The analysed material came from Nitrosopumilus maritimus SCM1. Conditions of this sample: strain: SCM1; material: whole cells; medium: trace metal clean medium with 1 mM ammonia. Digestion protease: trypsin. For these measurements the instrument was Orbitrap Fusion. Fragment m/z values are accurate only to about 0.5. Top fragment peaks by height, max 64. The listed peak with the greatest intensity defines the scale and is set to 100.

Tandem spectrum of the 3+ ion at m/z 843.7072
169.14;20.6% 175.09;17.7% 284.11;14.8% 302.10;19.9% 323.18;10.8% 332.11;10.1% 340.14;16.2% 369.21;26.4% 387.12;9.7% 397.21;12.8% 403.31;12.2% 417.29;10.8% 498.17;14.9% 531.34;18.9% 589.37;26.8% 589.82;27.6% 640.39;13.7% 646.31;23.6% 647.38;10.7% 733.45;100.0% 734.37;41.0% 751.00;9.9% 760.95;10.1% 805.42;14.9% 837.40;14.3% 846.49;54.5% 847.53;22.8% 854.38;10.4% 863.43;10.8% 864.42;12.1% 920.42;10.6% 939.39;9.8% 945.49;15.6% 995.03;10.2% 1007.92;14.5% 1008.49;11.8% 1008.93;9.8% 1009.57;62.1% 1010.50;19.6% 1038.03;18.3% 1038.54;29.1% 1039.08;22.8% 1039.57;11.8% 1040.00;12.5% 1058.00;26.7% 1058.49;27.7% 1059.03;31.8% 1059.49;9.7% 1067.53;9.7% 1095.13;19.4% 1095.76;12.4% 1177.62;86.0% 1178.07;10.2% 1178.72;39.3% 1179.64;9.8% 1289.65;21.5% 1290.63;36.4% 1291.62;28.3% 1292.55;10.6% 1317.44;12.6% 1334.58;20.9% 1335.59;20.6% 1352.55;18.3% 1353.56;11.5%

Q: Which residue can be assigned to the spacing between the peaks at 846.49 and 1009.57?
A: gap=163.08; residue=tyrosine (Y); residue mass=163.06

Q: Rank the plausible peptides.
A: EGDITSGYHC[Carbamidomethyl]MTPAYLSDQLDR (prob. 0.99)

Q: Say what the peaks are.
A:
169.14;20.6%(b2-H2O) 175.09;17.7%(y1) 284.11;14.8%(b3-H2O) 302.10;19.9%(b3) 323.18;10.8%(?) 332.11;10.1%(?) 340.14;16.2%(?) 369.21;26.4%(?) 387.12;9.7%(?) 397.21;12.8%(b4-H2O) 403.31;12.2%(y3) 417.29;10.8%(?) 498.17;14.9%(b5-H2O) 531.34;18.9%(y4) 589.37;26.8%(y10++) 589.82;27.6%(?) 640.39;13.7%(?) 646.31;23.6%(y5) 647.38;10.7%(y5 M+1) 733.45;100.0%(y6) 734.37;41.0%(y6 M+1) 751.00;9.9%(?) 760.95;10.1%(b14++) 805.42;14.9%(b8-H2O) 837.40;14.3%(?) 846.49;54.5%(y7) 847.53;22.8%(y7 M+1) 854.38;10.4%(y14++) 863.43;10.8%(?) 864.42;12.1%(?) 920.42;10.6%(?) 939.39;9.8%(?) 945.49;15.6%(?) 995.03;10.2%(?) 1007.92;14.5%(?) 1008.49;11.8%(?) 1008.93;9.8%(?) 1009.57;62.1%(y8) 1010.50;19.6%(y8 M+1) 1038.03;18.3%(?) 1038.54;29.1%(?) 1039.08;22.8%(?) 1039.57;11.8%(?) 1040.00;12.5%(?) 1058.00;26.7%(y18++) 1058.49;27.7%(?) 1059.03;31.8%(?) 1059.49;9.7%(?) 1067.53;9.7%(?) 1095.13;19.4%(?) 1095.76;12.4%(?) 1177.62;86.0%(y10) 1178.07;10.2%(b21++) 1178.72;39.3%(?) 1179.64;9.8%(?) 1289.65;21.5%(?) 1290.63;36.4%(?) 1291.62;28.3%(?) 1292.55;10.6%(?) 1317.44;12.6%(?) 1334.58;20.9%(b12-H2O) 1335.59;20.6%(b12-H2O M+1) 1352.55;18.3%(b12) 1353.56;11.5%(b12 M+1)

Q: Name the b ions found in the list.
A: b3, b12, b14 and b21.

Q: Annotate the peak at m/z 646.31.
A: Peak m/z 646.31 -> y5: the last 5 residues (DQLDR), charge 1+.

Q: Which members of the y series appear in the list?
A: y1, y3, y4, y5, y6, y7, y8, y10, y14 and y18.